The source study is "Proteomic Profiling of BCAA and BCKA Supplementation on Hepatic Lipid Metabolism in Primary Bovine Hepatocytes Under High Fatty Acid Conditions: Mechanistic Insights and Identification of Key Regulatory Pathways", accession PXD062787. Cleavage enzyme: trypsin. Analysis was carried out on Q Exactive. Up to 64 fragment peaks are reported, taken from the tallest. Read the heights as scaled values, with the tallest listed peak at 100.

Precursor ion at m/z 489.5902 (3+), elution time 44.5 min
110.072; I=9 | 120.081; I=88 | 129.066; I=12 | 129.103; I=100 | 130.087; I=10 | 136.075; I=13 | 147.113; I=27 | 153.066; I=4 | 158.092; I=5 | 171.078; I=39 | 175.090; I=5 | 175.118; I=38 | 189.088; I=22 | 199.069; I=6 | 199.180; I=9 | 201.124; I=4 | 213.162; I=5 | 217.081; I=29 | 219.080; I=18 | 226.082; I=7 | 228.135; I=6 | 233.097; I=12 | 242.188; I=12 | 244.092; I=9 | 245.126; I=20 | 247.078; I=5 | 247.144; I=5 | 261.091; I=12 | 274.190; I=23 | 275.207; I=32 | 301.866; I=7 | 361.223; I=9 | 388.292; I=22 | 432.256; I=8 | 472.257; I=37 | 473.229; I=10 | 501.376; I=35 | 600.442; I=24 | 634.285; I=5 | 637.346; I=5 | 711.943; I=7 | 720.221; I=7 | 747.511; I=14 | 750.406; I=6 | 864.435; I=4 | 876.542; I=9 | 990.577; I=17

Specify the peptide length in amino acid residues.
12 residues in total.

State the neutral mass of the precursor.
1465.749 Da, which is the difference m/z − 1.00728 multiplied by 3.

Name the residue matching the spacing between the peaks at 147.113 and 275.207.
With a residue mass of 128.095, lysine (K) matches the gap of 128.094.

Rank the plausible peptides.
TDMENEFVIIKK
Est. probability: 99%
Not ruled out: nothing close

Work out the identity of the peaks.
120.081: imm(F)
129.103: y(1)-H2O+
130.087: y(1)-NH3+
147.113: y(1)+
189.088: a(2)+
199.069: b(2)-H2O+
217.081: b(2)+
275.207: y(2)+
388.292: y(3)+
501.376: y(4)+
600.442: y(5)+
747.511: y(6)+
876.542: y(7)+

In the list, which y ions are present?
y1, y2, y3, y4, y5, y6 and y7.

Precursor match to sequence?
Theory gives m/z 489.5902; the error is then +0.1 ppm.